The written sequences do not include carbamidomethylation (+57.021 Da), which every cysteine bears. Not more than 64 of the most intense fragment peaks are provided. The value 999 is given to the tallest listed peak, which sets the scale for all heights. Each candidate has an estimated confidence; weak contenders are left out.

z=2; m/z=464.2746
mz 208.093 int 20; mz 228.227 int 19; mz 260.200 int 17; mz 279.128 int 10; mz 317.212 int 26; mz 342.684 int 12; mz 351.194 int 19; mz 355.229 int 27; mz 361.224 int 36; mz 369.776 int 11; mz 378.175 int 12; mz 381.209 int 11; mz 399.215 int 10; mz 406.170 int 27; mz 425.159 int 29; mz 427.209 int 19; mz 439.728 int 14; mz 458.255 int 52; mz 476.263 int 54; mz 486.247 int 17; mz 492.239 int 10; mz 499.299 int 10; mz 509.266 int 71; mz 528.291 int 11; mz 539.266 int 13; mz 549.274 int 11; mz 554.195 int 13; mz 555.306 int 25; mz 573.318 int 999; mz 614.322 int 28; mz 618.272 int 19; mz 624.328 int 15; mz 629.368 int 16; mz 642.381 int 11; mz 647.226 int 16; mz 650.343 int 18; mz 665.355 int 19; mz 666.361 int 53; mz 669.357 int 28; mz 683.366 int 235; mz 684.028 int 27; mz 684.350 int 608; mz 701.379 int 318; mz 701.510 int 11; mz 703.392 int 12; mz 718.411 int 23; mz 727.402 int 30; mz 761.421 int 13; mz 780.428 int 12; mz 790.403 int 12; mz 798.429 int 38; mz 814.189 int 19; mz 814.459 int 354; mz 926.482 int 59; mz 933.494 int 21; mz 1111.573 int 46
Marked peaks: 260.200 -> y2; 476.263 -> y4; 573.318 -> y5; 701.379 -> y6; 351.194 -> y6(2+); 814.459 -> y7; 355.229 -> b3; 458.255 -> y4-H2O; 555.306 -> y5-H2O; 683.366 -> y6-H2O; 684.350 -> y6-NH3; 342.684 -> y6-NH3(2+); 399.215 -> y7-NH3(2+); 650.343 -> b6-H2O
Hits:
#1 LLQPDTLK, probability 0.99
Modifications: none
Chemical formula: C42H74N10O13
Precursor error: -9.7 ppm
Intensity explained: 75%
Bonds covered: 5 of 7
Protein match: Succinylglutamate desuccinylase/Aspartoacylase catalytic domain-containing protein (PDIGIT_LOCUS9555, A0A9W4XPX7)
Neutral mass: 926.535 Da

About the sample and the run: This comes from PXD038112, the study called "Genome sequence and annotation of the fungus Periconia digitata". Biological source: Periconia digitata. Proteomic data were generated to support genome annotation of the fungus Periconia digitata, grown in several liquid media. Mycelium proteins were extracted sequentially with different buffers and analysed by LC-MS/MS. The sample: strain: Y3 (CNCM I-4278); material: mycelium. The digest was prepared with trypsin. Run on timsTOF Pro.